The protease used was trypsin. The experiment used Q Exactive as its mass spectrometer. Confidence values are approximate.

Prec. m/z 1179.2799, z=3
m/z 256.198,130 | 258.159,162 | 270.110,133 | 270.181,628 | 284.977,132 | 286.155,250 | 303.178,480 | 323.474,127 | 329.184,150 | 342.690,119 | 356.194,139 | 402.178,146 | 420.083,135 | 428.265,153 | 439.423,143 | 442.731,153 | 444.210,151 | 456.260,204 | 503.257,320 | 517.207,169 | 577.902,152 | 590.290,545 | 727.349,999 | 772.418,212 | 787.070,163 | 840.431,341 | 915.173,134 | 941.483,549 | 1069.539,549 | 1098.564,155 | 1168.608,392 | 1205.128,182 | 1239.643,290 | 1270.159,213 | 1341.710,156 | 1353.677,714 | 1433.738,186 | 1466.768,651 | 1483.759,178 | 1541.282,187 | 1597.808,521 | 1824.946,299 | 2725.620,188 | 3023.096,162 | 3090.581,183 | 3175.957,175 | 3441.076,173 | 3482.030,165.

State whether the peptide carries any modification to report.
No, none to report.

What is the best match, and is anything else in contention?
  GIVWNTDLVETLELQNLMLNAVQTIHSAEQR, confident, 99%

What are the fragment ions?
b3 at 270.18, y2-NH3 at 286.16, y2 at 303.18, VQT internal at 329.18, LQN internal at 356.19, WNT internal at 402.18, a4 at 428.27, NTDL internal at 444.21, b4 at 456.26, y4 at 503.26, WNTD internal at 517.21, y5 at 590.29, y6 at 727.35, y7 at 840.43, y8 at 941.48, y9 at 1069.54, y10 at 1168.61, y21(2+) at 1205.13, y11 at 1239.64, b12 at 1341.71, y12 at 1353.68, y13 at 1466.77, y26(2+) at 1483.76, y14 at 1597.81, y16 at 1824.95

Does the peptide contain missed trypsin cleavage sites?
No missed sites.

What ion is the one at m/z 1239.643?
The ion observed at m/z 1239.643 is y11. It represents the last 11 residues (AVQTIHSAEQR), charge 1+.

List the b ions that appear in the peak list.
b3, b4 and b12.

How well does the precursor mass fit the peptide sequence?
The expected m/z is 1179.2786, making the error +1.1 ppm.